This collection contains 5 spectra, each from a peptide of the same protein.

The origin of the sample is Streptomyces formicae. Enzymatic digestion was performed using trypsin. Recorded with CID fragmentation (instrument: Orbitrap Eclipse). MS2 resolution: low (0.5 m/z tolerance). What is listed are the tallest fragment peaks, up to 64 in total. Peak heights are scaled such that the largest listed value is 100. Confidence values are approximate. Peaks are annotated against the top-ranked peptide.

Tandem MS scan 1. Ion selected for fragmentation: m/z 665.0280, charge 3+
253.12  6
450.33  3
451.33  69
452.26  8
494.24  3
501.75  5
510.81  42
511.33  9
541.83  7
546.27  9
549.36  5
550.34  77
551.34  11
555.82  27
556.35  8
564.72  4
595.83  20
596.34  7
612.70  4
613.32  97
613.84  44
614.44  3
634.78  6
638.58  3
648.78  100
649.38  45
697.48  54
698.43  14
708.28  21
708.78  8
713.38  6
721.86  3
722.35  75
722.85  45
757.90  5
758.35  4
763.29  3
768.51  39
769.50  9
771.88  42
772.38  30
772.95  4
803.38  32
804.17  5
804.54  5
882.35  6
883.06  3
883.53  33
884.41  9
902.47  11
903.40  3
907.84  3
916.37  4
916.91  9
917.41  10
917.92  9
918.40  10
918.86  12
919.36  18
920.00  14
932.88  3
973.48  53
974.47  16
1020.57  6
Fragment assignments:
451.33  y1 +K(tmtpro)
550.34  y2 +V
697.48  y3 +F
768.51  y4 +A
883.53  y5 +D
1020.57  y6 +H
510.81  y6++
546.27  y7++ +A
595.83  y8++ +V
803.38  b4
902.47  b5 +V
973.48  b6 +A
555.82  b7++ +H
613.32  b8++ +D
648.78  b9++ +A
722.35  b10++ +F
771.88  b11++ +V
501.75  y6-H2O++
713.38  b10-H2O++
452.26  y1 M+1
551.34  y2 M+1
698.43  y3 M+1
769.50  y4 M+1
903.40  b5 M+1
974.47  b6 M+1
First choice: (tmtpro)-YGYDVAHDAFVK(tmtpro)
Estimated probability: 99%
Lower-ranked matches: n/a

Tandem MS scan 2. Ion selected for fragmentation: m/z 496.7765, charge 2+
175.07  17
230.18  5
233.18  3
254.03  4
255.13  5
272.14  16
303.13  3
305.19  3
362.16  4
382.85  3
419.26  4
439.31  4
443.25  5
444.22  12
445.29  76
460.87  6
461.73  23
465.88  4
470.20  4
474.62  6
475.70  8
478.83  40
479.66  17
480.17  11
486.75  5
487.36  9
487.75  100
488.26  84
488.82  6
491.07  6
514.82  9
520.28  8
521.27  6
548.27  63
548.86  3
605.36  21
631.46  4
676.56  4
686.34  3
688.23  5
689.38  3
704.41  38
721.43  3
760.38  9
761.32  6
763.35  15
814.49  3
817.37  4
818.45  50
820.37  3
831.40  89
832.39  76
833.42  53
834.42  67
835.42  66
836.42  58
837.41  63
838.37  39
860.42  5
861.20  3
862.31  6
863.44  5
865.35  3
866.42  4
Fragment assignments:
175.07  y1 +R
445.29  y4 +GVN
631.46  y6 +GE
362.16  b1 +(tmtpro)-G
419.26  b2 +G
548.27  b3 +E
605.36  b4 +G
704.41  b5 +V
818.45  b6 +N
272.14  y2-NH3
686.34  b5-H2O
520.28  a3
487.75  precursor-H2O++
First choice: (tmtpro)-GGEGVNR
Estimated probability: 99%
Lower-ranked matches: n/a

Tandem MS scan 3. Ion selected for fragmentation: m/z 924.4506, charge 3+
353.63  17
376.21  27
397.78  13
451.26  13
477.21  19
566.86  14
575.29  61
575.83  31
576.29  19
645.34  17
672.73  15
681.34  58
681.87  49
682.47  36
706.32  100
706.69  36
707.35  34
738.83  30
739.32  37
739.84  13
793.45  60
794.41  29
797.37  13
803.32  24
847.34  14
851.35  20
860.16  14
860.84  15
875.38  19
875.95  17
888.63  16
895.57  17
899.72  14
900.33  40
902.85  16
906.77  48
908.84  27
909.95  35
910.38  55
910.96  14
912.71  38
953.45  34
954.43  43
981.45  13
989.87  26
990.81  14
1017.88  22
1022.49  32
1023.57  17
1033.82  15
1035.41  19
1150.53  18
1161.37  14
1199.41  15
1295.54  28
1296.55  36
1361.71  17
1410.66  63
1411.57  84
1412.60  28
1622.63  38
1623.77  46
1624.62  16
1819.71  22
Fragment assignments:
451.26  y1 +K(tmtpro)
353.63  y4++ +PGT
793.45  y5 +S
953.45  y6 +C(cam)
477.21  y6++
575.29  y8++ +PV
1361.71  y10 +PD
681.34  y10++
739.32  y11++ +D
376.21  b1 +(tmtpro)-A
645.34  b4 +PAT
1022.49  b7 +DDF
1295.54  b10 +GSE
1410.66  b11 +D
1622.63  b13 +PD
860.84  b14++ +P
910.38  b15++ +V
989.87  b16++ +C(cam)
1033.82  b17++ +S
1161.37  b20++ +PGT
851.35  b14-H2O++
706.32  y4 or b11++
803.32  y12++ or b13-H2O++
847.34  y13++ or a6
875.38  b6 or y14++
794.41  y5 M+1
1023.57  b7 M+1
1623.77  b13 M+1
First choice: (tmtpro)-APATDDFGSEDPDPVC(cam)SPGTK(tmtpro)
Estimated probability: 99%
Lower-ranked matches: n/a

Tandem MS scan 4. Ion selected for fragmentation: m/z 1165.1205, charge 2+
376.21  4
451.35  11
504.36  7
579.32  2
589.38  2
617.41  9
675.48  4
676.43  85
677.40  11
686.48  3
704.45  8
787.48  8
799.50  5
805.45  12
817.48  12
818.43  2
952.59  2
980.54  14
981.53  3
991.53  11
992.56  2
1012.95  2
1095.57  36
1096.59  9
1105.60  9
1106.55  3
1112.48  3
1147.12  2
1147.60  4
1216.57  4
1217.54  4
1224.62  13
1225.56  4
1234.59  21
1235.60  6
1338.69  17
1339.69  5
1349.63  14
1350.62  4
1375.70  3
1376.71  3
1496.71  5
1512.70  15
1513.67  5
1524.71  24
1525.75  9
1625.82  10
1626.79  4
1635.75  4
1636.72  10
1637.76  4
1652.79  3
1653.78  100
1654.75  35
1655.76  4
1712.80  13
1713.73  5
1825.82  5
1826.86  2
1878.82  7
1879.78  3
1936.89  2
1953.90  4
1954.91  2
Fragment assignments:
451.35  y1 +K(tmtpro)
579.32  y2 +Q
676.43  y3 +P
805.45  y4 +E
991.53  y5 +W
1105.60  y6 +N
1234.59  y7 +E
1349.63  y8 +D
675.48  y8++
1512.70  y9 +Y
1625.82  y10 +L
1712.80  y11 +S
1825.82  y12 +L
1953.90  y13 +Q
376.21  b1 +(tmtpro)-A
504.36  b2 +Q
617.41  b3 +L
704.45  b4 +S
817.48  b5 +L
980.54  b6 +Y
1095.57  b7 +D
1224.62  b8 +E
1338.69  b9 +N
1524.71  b10 +W
1653.78  b11 +E
1878.82  b13 +PQ
787.48  y4-H2O
1216.57  y7-H2O
1936.89  y13-NH3
686.48  b4-H2O
799.50  b5-H2O
1635.75  b11-H2O
1636.72  b11-NH3
589.38  a3
952.59  a6
1496.71  a10
677.40  y3 M+1
818.43  b5 M+1
981.53  b6 M+1
992.56  y5 M+1
1096.59  b7 M+1
1106.55  y6 M+1
1225.56  b8 M+1
1235.60  y7 M+1
1339.69  b9 M+1
1350.62  y8 M+1
1513.67  y9 M+1
1525.75  b10 M+1
1626.79  y10 M+1
1637.76  b11-NH3 M+1
1654.75  b11 M+1
1713.73  y11 M+1
1826.86  y12 M+1
1879.78  b13 M+1
1954.91  y13 M+1
First choice: (tmtpro)-AQLSLYDENWEPQK(tmtpro)
Estimated probability: 99%
Lower-ranked matches: n/a

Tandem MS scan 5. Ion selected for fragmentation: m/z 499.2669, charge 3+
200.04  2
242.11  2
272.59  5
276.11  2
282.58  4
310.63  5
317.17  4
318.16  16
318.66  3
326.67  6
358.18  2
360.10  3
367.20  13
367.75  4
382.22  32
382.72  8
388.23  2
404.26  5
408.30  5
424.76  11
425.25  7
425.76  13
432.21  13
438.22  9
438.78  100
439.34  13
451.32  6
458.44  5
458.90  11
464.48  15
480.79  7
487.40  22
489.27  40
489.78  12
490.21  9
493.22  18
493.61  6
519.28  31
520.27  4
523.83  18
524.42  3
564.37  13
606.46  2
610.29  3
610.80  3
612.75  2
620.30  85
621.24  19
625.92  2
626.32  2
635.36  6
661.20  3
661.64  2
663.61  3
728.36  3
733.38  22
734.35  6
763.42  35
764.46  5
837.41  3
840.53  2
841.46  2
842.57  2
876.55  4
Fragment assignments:
317.17  y3 +AAR
432.21  y4 +D
519.28  y5 +S
620.30  y6 +T
310.63  y6++
733.38  y7 +I
367.20  y7++
404.26  b1 +(tmtpro)-V
564.37  b2 +C(cam)
635.36  b3 +A
318.16  b3++
763.42  b4 +Q
382.22  b4++
876.55  b5 +I
438.78  b5++
489.27  b6++ +T
625.92  b9++ +SDA
523.83  b7-H2O++
520.27  y5 M+1
621.24  y6 M+1
734.35  y7 M+1
764.46  b4 M+1
First choice: (tmtpro)-VC(cam)AQITSDAAR
Estimated probability: 99%
Lower-ranked matches: n/a

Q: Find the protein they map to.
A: Putative secreted protein (KY5_0310c, A0A291Q1F6).

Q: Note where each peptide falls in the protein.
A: GGEGVNR (318-324), APATDDFGSEDPDPVCSPGTK (426-446), VCAQITSDAAR (521-531), YGYDVAHDAFVK (761-772), AQLSLYDENWEPQK (905-918).

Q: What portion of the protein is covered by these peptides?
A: Out of 930 residues, 65; that is 7%.